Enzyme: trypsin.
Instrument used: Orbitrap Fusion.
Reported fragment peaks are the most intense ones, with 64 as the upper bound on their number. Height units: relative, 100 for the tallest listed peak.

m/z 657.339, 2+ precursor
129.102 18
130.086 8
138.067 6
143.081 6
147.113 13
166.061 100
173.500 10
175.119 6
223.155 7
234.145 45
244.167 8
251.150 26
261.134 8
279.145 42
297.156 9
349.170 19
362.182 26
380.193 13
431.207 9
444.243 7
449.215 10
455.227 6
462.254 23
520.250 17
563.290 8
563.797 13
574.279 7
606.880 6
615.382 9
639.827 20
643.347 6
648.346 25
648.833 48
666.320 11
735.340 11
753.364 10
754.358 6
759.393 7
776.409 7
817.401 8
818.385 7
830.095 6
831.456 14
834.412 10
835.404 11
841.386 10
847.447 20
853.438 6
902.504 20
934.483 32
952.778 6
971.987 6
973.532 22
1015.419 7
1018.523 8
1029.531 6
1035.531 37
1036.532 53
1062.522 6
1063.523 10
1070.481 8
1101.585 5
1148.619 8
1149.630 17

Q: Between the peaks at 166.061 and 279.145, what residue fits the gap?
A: The gap comes to 113.084. The residue that fits is leucine or isoleucine (L/I), residue mass 113.084.

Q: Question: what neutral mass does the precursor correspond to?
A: Using (m/z − 1.00728) × 2, the mass is 1312.663 Da.

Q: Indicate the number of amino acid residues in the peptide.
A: 12 residues.

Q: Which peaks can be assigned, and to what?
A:
y1 147.113
y2 234.145
y3 349.170
y4 462.254
y6 648.346
y7 776.409
y8 847.447
y9 934.483
y10 1035.531
y11 1148.619
b1 166.061
b2 279.145
b3 380.193
b6 666.320
y1-H2O 129.102
y1-NH3 130.086
y4-H2O 444.243
y7-NH3 759.393
b2-H2O 261.134
b3-H2O 362.182
b4-H2O 449.215
b5-H2O 520.250
b7-H2O 735.340
b8-H2O 834.412
b8-NH3 835.404
b10-H2O 1062.522
a1 138.067
a2 251.150
precursor-NH3^2 648.833

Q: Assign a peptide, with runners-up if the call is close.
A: [+27.9949]-HLTSAQSVLDSK - 0.90

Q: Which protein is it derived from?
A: 3-beta-hydroxysteroid-Delta(8),Delta(7)-isomerase (Ebp, P70245), residues 210 to 221.

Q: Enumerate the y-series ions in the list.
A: y1, y2, y3, y4, y6, y7, y8, y9, y10 and y11.